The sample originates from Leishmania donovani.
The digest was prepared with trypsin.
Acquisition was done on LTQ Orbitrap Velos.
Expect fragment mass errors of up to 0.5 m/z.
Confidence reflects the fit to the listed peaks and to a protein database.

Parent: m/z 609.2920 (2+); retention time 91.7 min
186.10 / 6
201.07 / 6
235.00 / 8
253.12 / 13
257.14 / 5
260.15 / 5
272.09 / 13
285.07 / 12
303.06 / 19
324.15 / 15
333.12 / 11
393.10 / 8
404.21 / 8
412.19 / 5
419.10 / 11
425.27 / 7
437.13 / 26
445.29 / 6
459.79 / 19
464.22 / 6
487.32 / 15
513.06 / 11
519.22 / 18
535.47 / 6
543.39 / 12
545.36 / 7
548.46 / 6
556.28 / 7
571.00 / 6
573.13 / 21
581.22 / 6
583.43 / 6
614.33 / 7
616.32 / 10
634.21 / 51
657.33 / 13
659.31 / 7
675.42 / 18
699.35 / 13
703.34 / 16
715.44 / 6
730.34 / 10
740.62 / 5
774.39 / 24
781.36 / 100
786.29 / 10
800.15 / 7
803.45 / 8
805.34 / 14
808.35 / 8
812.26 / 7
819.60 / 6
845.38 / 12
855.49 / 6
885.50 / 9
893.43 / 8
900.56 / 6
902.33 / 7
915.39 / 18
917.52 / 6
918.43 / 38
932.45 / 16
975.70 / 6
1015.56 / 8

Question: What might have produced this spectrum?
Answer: IWHFDTDAGR [99%]

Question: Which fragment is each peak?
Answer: 303.06 = y3, 519.22 = y5, 260.15 = y5^2+, 634.21 = y6, 781.36 = y7, 918.43 = y8, 459.79 = y8^2+, 437.13 = b3, 699.35 = b5, 915.39 = b7, 285.07 = y3-H2O, 272.09 = a2, 556.28 = a4

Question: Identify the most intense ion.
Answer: The peak at m/z 781.36 belongs to y7, i.e. the last 7 residues (FDTDAGR), charge 1+.

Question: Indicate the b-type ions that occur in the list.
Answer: b3, b5 and b7.

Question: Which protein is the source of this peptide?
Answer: carboxypeptidase Taq (CGC21_37320, A0A3Q8IU74), residues 218 to 227 (shared; other genes: 1).

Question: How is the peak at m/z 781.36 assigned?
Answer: Assignment for m/z 781.36: y7, i.e. the last 7 residues (FDTDAGR), charge 1+.